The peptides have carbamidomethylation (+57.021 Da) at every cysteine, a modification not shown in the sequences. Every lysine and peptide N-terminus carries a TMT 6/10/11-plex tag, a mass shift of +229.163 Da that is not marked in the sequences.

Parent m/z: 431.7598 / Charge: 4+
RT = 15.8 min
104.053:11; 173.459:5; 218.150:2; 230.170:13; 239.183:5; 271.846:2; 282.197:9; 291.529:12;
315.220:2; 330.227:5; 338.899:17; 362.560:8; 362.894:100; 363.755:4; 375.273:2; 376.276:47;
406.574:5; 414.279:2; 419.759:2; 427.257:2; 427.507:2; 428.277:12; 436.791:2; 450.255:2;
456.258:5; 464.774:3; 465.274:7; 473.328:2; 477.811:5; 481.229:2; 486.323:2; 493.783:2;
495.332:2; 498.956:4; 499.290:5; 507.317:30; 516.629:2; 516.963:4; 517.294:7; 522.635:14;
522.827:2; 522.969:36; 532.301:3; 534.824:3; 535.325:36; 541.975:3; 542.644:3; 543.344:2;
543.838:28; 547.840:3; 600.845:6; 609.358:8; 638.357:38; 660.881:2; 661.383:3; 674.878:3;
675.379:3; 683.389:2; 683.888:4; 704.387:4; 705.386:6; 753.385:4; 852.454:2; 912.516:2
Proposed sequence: RKEVDMMK [secure]
PTMs: only the fixed ones | Calculated mass: 1723.0093 Da | Precursor error: +0.4 ppm | Source protein: N(G),N(G)-dimethylarginine dimethylaminohydrolase 1 (DDAH1, O94760)
Peak assignments: 104.053 -> imm(M) | 230.170 -> whole tag | 291.529 -> b3+++ | 362.894 -> b5+++ | 363.755 -> b2-NH3++ | 376.276 -> y1+ | 406.574 -> b6+++ | 427.257 -> p-H2O++++ | 427.507 -> p-NH3++++ | 428.277 -> b3-NH3++ | 436.791 -> b3++ | 450.255 -> b7+++ | 477.811 -> b4-NH3++ | 486.323 -> b4++ | 507.317 -> y2+ | 535.325 -> b5-NH3++ | 543.838 -> b5++ | 600.845 -> b6-NH3++ | 609.358 -> b6++ | 638.357 -> y3+ | 660.881 -> y7-H2O++ | 661.383 -> y7-H2O++ iso1 | 674.878 -> b7++ | 675.379 -> b7++ iso1 | 753.385 -> y4+ | 852.454 -> y5+

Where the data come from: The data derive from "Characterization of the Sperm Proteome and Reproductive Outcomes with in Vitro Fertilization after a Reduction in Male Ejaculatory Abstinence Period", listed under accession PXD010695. Organism: Homo sapiens. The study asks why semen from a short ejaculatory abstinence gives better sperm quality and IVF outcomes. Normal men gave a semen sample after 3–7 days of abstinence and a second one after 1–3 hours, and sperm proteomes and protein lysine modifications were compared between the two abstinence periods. Sample conditions: material: sperm from semen; clinical group: normal. Digestion of the proteins employed trypsin. Mass spectrometer Orbitrap Fusion, fragmentation HCD.